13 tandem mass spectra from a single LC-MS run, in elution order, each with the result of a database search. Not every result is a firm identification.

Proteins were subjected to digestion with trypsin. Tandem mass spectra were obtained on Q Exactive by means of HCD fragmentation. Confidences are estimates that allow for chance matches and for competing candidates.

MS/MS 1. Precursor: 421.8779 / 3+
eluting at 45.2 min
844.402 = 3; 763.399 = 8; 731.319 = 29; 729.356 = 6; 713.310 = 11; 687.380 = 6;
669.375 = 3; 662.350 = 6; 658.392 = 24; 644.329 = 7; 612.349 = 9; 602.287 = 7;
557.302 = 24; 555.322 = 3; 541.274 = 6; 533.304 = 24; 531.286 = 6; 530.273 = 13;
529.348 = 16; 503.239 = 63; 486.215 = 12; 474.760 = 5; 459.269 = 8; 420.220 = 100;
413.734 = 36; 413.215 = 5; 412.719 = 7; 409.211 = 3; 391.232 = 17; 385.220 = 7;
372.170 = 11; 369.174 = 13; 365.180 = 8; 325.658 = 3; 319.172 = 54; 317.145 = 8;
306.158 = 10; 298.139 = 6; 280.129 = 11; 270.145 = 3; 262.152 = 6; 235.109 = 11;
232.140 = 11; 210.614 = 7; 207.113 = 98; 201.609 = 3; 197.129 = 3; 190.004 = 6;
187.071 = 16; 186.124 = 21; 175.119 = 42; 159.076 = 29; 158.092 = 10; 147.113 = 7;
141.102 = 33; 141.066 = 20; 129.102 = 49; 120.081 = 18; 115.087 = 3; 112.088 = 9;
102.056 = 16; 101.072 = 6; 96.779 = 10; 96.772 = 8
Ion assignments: 175.119 [y1 +R], 262.152 [y2 +S], 319.172 [y3 +G], 420.220 [y4 +T], 210.614 [y4^2], 533.304 [y5 +I], 662.350 [y6 +E], 763.399 [y7 +T], 474.760 [y8^2 +K[Carbamidomethyl]], 187.071 [b2 +GE], 602.287 [b5 +EK[Carbamidomethyl]T], 731.319 [b6 +E], 844.402 [b7 +I], 158.092 [y1-17], 201.609 [y4-18^2], 644.329 [y6-18], 530.273 [y9-18^2], 713.310 [b6-18], 159.076 [a2], 102.056 [imm E], 112.088 [imm R-17]
Rank 1: GEEK[Carbamidomethyl]TEITGSR
Reliability: 70%

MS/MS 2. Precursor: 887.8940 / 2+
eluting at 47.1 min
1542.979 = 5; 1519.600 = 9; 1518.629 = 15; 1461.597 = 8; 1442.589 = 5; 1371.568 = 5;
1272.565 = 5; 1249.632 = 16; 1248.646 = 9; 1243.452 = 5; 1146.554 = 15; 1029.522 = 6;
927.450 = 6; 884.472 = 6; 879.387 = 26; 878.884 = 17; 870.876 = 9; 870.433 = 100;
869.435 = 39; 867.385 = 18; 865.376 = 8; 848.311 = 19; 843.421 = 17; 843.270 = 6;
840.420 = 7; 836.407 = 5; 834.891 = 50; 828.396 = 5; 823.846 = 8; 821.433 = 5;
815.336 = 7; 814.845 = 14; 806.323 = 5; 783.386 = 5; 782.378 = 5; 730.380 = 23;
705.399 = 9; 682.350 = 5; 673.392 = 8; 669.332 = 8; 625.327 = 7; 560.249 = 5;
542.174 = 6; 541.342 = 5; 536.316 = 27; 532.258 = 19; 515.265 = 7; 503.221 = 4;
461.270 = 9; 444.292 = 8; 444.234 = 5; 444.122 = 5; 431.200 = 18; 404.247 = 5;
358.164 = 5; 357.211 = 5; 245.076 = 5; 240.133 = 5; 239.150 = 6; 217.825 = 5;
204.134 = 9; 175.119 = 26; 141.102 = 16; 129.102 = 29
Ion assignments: 404.247 [y3 +KEK], 682.350 [y5 +YD], 783.386 [y6 +T], 870.433 [y7 +S], 1272.565 [y10 +ETD[Carbamidomethyl]], 1518.629 [y12 +MD], 823.846 [y13^2 +Q], 503.221 [b4], 814.845 [b13^2], 129.102 [y1-18], 815.336 [y13-17^2], 239.150 [b2-18], 240.133 [b2-17], 806.323 [b13-17^2], 878.884 [parent-18^2], 879.387 [parent-17^2]
Rank 1: KQMDETD[Carbamidomethyl]STYDKEK
Reliability: 30%
Lower-ranked matches: KQMDE[Carbamidomethyl]TDSTYDKEK 30%
Too few site-determining ions to place the modification firmly.

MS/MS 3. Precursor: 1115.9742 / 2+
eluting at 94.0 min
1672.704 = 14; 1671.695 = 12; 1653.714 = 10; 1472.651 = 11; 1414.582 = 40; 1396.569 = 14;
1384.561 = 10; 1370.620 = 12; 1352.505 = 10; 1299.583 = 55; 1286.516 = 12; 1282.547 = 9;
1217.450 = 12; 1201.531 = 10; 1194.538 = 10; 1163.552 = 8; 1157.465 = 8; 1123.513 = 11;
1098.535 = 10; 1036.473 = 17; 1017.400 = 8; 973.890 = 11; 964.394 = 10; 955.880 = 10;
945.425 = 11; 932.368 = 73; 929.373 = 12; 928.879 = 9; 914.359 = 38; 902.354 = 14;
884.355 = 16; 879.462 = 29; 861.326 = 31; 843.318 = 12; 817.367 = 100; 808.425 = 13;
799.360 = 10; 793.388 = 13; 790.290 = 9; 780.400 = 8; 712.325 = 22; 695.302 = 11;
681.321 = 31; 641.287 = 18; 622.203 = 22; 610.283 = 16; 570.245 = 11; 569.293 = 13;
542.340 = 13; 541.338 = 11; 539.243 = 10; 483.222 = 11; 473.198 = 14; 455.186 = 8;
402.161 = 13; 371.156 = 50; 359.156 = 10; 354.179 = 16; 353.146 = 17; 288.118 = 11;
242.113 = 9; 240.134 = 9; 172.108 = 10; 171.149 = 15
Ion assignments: 817.367 [y9], 945.425 [y10 +Q], 1299.583 [y13 +PQE], 1370.620 [y14 +A], 622.203 [b6], 790.290 [b8 +PA], 861.326 [b9 +A], 932.368 [b10 +A], 1157.465 [b12 +PQ], 1286.516 [b13 +E], 1414.582 [b14 +Q], 1653.714 [b17 +PAA], 359.156 [y4-18], 799.360 [y9-18], 1282.547 [y13-17], 843.318 [b9-18], 914.359 [b10-18], 1396.569 [b14-18], 171.149 [a2], 240.134 [int. PAA], 242.113 [int. PGS], 288.118 [int. SEA], 354.179 [int. PAAN], 402.161 [int. ANSE], 483.222 [int. PQEQ]
Rank 1: VVPGSEPAAAPQEQPAANSEAAS + an iron(III) ion in place of three protons (+52.911 Da) (site open)
Reliability: 40%

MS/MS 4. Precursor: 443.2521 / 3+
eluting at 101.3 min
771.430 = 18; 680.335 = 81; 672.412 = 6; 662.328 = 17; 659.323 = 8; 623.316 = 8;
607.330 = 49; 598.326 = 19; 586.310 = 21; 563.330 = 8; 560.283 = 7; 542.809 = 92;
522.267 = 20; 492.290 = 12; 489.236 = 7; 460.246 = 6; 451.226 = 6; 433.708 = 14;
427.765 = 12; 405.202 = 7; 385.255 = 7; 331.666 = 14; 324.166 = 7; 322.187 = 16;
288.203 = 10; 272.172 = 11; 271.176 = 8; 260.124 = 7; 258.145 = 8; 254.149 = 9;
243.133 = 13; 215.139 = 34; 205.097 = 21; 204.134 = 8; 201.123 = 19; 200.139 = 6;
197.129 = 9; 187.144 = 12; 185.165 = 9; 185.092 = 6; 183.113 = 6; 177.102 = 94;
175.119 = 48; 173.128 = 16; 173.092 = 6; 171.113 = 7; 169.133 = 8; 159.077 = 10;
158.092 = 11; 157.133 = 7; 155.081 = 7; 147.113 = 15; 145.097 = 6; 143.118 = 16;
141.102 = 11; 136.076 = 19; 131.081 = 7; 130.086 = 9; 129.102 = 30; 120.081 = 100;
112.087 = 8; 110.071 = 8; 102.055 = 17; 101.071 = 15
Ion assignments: 175.119 [y1 +R], 288.203 [y2 +L], 385.255 [y3 +P], 427.765 [y7^2], 492.290 [y8^2 +E], 542.809 [y9^2 +T], 607.330 [y10^2 +E], 243.133 [b2 +LE], 158.092 [y1-17], 271.176 [y2-17], 598.326 [y10-18^2], 215.139 [a2], 102.055 [imm E], 112.087 [imm R-17]
Rank 1: LETEAERLPLR at M+1
Reliability: 99%
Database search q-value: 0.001

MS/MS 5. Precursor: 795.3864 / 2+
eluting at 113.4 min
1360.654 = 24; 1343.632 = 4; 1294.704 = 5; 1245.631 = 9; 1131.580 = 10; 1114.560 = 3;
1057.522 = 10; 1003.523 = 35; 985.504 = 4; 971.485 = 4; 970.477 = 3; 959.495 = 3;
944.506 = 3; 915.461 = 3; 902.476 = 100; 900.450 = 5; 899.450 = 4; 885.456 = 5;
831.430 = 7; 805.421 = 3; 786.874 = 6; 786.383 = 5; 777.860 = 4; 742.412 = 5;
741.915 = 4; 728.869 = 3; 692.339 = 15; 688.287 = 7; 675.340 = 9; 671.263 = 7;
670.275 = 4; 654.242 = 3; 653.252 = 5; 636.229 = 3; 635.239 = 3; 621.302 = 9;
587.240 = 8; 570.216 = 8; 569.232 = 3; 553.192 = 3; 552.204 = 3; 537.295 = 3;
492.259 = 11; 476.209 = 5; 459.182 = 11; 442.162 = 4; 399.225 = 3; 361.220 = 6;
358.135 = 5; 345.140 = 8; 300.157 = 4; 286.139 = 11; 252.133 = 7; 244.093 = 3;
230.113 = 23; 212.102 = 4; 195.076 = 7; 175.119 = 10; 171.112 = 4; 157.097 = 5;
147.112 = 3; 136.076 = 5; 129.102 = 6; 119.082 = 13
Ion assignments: 175.119 [y1 +R], 361.220 [y3 +SV], 492.259 [y4 +M], 621.302 [y5 +E], 692.339 [y6 +A], 805.421 [y7 +I], 902.476 [y8 +P], 1003.523 [y9 +T], 1131.580 [y10 +Q], 1245.631 [y11 +N], 1360.654 [y12 +D], 230.113 [b2 +TQ], 345.140 [b3 +D], 459.182 [b4 +N], 587.240 [b5 +Q], 688.287 [b6 +T], 885.456 [y8-17], 985.504 [y9-18], 1114.560 [y10-17], 1343.632 [y12-17], 212.102 [b2-18], 569.232 [b5-18], 570.216 [b5-17], 670.275 [b6-18], 671.263 [b6-17], 786.383 [parent-18^2], 786.874 [parent-17^2], 244.093 [int. QD], 358.135 [int. QDN]
Rank 1: TQDNQTPIAEMSVR
Reliability: 99%
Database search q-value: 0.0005

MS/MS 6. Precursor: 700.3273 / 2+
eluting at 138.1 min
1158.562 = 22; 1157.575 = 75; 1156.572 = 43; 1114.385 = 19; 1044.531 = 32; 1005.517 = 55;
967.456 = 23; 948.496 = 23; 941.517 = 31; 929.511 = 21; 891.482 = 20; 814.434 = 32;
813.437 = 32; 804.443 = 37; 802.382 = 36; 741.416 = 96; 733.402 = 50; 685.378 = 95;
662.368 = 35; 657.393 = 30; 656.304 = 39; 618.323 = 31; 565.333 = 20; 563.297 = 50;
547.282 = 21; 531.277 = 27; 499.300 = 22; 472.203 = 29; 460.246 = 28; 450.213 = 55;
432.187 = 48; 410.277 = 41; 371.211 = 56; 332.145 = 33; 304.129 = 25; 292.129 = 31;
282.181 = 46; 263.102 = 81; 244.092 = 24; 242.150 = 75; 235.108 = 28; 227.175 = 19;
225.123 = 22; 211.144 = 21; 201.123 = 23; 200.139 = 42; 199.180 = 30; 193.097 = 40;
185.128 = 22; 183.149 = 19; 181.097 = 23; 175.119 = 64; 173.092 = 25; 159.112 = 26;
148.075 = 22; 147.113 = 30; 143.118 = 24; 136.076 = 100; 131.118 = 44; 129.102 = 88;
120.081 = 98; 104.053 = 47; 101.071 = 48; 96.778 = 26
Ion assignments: 175.119 [y1 +R], 450.213 [y4 +GAM[Oxidation]], 563.297 [y5 +L], 662.368 [y6 +V], 733.402 [y7 +A], 804.443 [y8 +A], 891.482 [y9 +S], 948.496 [y10 +G], 1005.517 [y11 +G], 263.102 [b2 +FD], 499.300 [y5-64], 941.517 [y11-64], 235.108 [a2], 242.150 [int. AAV], 104.053 [imm M], 120.081 [imm F]
Rank 1: FDMGGSAAVLGAM[Oxidation]R at M+1
Reliability: 99%
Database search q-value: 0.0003

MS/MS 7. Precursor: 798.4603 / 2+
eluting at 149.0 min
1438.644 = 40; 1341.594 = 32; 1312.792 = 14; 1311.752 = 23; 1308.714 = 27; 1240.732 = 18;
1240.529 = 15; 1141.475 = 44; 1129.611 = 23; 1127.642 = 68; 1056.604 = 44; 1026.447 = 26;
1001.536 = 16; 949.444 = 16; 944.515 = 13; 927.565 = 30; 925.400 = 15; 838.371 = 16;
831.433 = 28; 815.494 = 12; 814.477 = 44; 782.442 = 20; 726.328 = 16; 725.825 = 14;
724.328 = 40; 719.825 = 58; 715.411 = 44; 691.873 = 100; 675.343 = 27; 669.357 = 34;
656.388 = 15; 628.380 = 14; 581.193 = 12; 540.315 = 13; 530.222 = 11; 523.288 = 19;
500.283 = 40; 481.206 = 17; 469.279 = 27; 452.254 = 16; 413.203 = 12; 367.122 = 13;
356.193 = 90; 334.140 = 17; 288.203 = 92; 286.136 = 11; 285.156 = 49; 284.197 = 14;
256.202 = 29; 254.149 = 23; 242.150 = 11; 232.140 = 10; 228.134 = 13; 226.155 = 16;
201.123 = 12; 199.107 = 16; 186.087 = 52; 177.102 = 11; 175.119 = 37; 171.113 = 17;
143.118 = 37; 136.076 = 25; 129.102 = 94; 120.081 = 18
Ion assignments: 175.119 [y1 +R], 288.203 [y2 +L], 500.283 [y4 +PD], 628.380 [y5 +K], 715.411 [y6 +S], 814.477 [y7 +V], 927.565 [y8 +I], 1056.604 [y9 +E], 1127.642 [y10 +A], 1240.732 [y11 +L], 656.388 [y12^2 +A], 186.087 [b2 +[Carbamidomethyl]-AG], 285.156 [b3 +V], 356.193 [b4 +A], 469.279 [b5 +L], 540.315 [b6 +A], 669.357 [b7 +E], 782.442 [b8 +I], 1308.714 [b13], 143.118 [int. VA-28], 171.113 [int. VA], 226.155 [int. KP], 228.134 [int. GVA], 284.197 [int. VAL]
Rank 1: [Carbamidomethyl]-AGVALAEIVSKPDLR
Reliability: 65%

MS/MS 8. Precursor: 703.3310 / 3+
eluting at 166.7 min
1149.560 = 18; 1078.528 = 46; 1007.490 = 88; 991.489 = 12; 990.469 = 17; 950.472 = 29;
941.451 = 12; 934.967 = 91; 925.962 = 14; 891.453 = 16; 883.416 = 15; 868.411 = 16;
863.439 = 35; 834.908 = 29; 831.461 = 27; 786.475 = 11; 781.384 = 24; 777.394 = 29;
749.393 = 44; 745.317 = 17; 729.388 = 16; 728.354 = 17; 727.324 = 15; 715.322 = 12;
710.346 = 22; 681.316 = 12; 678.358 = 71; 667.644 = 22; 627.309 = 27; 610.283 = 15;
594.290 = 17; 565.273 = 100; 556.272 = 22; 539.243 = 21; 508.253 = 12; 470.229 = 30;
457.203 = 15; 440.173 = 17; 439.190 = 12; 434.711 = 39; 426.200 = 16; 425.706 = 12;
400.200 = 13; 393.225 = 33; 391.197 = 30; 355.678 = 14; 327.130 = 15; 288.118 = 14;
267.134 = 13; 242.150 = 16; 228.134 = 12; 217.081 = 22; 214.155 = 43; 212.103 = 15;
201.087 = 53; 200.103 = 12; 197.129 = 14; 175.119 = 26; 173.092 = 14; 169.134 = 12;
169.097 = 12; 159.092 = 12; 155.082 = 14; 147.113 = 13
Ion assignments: 175.119 [y1 +R], 393.225 [y3 +AF], 508.253 [y4 +D], 565.273 [y5 +G], 678.358 [y6 +I], 749.393 [y7 +A], 863.439 [y8 +N], 950.472 [y9 +S], 1007.490 [y10 +G], 1078.528 [y11 +A], 1149.560 [y12 +A], 212.103 [b2 +[Carbamidomethyl]-GP], 457.203 [b5 +SSA], 556.272 [b6 +V], 627.309 [b7 +A], 728.354 [b8 +T], 990.469 [y10-17], 439.190 [b5-18], 710.346 [b8-18], 781.384 [b9-18], 155.082 [int. AT-18], 173.092 [int. AT], 200.103 [int. AAG], 242.150 [int. AVA]
Rank 1: [Carbamidomethyl]-GPSSAVATAC[Carbamidomethyl]AAGSNAIGDAFR
Reliability: 30%

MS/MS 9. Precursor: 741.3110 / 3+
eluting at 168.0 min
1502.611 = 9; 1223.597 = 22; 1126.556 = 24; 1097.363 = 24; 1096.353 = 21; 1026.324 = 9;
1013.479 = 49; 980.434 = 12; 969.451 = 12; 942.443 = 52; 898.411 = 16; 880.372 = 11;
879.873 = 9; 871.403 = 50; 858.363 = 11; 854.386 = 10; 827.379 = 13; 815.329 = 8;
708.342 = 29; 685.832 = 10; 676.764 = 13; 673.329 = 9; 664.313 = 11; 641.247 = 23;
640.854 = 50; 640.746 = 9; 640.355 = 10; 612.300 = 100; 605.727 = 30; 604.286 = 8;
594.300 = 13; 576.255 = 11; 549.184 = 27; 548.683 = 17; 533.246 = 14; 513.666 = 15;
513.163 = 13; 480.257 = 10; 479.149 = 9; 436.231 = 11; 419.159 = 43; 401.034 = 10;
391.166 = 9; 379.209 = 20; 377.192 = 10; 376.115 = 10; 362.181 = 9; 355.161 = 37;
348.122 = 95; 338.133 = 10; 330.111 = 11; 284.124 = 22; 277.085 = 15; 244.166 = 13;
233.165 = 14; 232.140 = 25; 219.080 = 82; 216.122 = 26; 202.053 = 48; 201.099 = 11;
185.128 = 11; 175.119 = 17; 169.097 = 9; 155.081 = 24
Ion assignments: 175.119 [y1 +R], 232.140 [y2 +G], 379.209 [y3 +F], 480.257 [y4 +T], 594.300 [y5 +N], 708.342 [y6 +N], 871.403 [y7 +Y], 942.443 [y8 +A], 1013.479 [y9 +A], 1126.556 [y10 +L], 219.080 [b2 +AM[Oxidation]], 348.122 [b3 +E], 419.159 [b4 +A], 1096.353 [b12], 362.181 [y3-17], 854.386 [y7-17], 155.081 [b2-64], 284.124 [b3-64], 330.111 [b3-18], 355.161 [b4-64], 391.166 [a4], 169.097 [int. AP], 185.128 [int. AL], 277.085 [int. M[Oxidation]E], 1097.363 [b12 isotope]
Rank 1: AM[Oxidation]EAPAAGDAAALAAYNNTFGR and an iron(III) ion in place of three protons (+52.911 Da), position not fixed by the fragments
Reliability: 90%

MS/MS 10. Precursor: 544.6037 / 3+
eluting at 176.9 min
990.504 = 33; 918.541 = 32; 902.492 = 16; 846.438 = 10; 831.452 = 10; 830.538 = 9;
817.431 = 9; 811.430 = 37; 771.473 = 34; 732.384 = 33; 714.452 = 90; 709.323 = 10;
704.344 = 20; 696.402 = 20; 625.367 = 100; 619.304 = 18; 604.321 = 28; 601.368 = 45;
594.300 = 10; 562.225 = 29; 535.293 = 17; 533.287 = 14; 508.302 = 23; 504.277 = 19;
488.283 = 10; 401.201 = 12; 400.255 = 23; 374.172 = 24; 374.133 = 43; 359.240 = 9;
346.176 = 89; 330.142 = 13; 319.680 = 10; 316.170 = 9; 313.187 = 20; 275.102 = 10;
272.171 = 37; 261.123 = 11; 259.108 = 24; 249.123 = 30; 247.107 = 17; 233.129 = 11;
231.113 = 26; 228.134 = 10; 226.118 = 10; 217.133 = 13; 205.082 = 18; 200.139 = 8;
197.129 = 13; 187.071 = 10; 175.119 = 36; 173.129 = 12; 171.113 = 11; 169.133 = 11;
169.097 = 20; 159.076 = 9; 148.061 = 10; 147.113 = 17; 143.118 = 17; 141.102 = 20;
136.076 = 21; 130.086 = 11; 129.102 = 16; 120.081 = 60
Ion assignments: 175.119 [y1 +R], 533.287 [y4 +MIN], 604.321 [y5 +A], 732.384 [y6 +Q], 831.452 [y7 +V], 902.492 [y8 +A], 562.225 [b5], 120.081 [imm F]
Rank 1: [Carbamidomethyl]-ADGFNPAAVQAMINR
Reliability: 60%

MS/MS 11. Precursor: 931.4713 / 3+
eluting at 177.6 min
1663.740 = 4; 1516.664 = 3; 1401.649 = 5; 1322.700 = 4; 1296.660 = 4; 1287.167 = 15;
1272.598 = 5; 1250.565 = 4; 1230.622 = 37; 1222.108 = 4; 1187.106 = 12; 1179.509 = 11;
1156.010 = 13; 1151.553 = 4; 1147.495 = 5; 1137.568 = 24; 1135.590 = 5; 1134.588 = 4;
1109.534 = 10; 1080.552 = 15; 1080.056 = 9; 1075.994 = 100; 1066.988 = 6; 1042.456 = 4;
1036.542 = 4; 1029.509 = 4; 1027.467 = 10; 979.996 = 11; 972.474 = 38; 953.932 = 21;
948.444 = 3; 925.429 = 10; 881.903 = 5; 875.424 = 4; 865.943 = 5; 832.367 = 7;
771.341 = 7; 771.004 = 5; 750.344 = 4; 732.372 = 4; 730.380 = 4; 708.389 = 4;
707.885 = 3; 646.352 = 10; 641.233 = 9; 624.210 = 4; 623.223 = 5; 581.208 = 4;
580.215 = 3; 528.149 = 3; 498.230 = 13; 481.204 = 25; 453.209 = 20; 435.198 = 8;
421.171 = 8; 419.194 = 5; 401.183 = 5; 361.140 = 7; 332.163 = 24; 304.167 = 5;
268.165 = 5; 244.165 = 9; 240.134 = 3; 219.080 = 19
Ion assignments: 244.165 [y2 +PK], 730.380 [y7], 865.943 [y15^2], 979.996 [y17^2 +VE], 1036.542 [y18^2 +L], 1080.056 [y19^2 +S], 1137.568 [y20^2 +D], 1187.106 [y21^2 +V], 1230.622 [y22^2 +S], 1287.167 [y23^2 +L], 1322.700 [y24^2 +A], 219.080 [b2 +M[Oxidation]A], 332.163 [b3 +L], 419.194 [b4 +S], 1222.108 [y22-17^2], 268.165 [b3-64], 401.183 [b4-18], 304.167 [a3], 1080.552 [y19^2 isotope]
Rank 1: M[Oxidation]ALSVDSLVEQRPLYEVDEATGQPK at M+1
Reliability: 90%
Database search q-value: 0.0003

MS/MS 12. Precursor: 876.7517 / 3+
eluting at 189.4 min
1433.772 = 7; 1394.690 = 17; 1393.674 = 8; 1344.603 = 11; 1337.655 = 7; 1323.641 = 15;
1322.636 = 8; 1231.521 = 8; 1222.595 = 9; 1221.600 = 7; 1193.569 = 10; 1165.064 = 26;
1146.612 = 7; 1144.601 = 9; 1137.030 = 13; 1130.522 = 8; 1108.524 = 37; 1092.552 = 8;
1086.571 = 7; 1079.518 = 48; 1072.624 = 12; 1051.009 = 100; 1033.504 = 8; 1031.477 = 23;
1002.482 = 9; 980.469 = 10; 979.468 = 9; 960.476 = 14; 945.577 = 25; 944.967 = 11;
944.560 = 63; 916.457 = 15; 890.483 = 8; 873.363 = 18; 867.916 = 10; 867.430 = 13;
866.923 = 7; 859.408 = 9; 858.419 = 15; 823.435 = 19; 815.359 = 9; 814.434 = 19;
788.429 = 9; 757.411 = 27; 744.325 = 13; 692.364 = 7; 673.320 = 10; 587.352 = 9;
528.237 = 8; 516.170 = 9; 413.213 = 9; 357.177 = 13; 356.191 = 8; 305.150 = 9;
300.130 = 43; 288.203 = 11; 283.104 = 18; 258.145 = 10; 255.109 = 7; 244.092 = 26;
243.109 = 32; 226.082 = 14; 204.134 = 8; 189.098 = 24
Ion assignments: 757.411 [y7], 1146.612 [y10 +FEL], 823.435 [y14^2], 916.457 [y16^2 +GE], 1002.482 [y18^2 +GD], 1051.009 [y19^2 +P], 1108.524 [y20^2 +D], 1165.064 [y21^2 +I], 300.130 [b2 +[Carbamidomethyl]-NQ], 413.213 [b3 +I], 528.237 [b4 +D], 815.359 [b14^2], 283.104 [b2-17], 357.177 [int. QID]
Rank 1: [Carbamidomethyl]-NQIDPGDGEDRDLFELPAEELAK
Reliability: 35%

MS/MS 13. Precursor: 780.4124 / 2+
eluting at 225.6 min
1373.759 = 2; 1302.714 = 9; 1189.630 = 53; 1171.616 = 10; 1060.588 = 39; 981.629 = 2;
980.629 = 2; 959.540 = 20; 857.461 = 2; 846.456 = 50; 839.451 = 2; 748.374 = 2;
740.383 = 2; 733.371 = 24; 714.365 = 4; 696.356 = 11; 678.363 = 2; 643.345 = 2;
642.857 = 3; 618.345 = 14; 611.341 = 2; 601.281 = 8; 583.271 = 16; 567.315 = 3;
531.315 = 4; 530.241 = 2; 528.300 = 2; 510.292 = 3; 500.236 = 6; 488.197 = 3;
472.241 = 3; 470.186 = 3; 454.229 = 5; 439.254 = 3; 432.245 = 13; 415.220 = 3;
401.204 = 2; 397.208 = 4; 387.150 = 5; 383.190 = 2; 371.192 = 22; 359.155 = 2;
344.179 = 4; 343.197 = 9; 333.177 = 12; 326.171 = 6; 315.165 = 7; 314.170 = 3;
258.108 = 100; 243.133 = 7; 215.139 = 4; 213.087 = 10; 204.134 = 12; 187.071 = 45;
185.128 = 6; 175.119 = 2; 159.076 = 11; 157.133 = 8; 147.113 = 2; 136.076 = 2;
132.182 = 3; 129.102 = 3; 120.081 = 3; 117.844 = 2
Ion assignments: 147.113 [y1 +K], 204.134 [y2 +G], 333.177 [y3 +E], 432.245 [y4 +V], 531.315 [y5 +V], 618.345 [y6 +S], 733.371 [y7 +D], 846.456 [y8 +I], 959.540 [y9 +I], 1060.588 [y10 +T], 1189.630 [y11 +E], 1302.714 [y12 +I], 1373.759 [y13 +A], 187.071 [b2 +DA], 258.108 [b3 +A], 371.192 [b4 +I], 500.236 [b5 +E], 601.281 [b6 +T], 714.365 [b7 +I], 129.102 [y1-18], 315.165 [y3-18], 415.220 [y4-17], 1171.616 [y11-18], 642.857 [y12-18^2], 643.345 [y12-17^2], 583.271 [b6-18], 696.356 [b7-18], 159.076 [a2], 343.197 [a4], 472.241 [a5], 157.133 [int. AI-28], 185.128 [int. AI], 215.139 [int. TI], 243.133 [int. IE], 314.170 [int. AIE], 326.171 [int. IET-18], 344.179 [int. IET], 401.204 [int. DSVV]
Rank 1: DAAIETIIDSVVEGK
Reliability: 99%
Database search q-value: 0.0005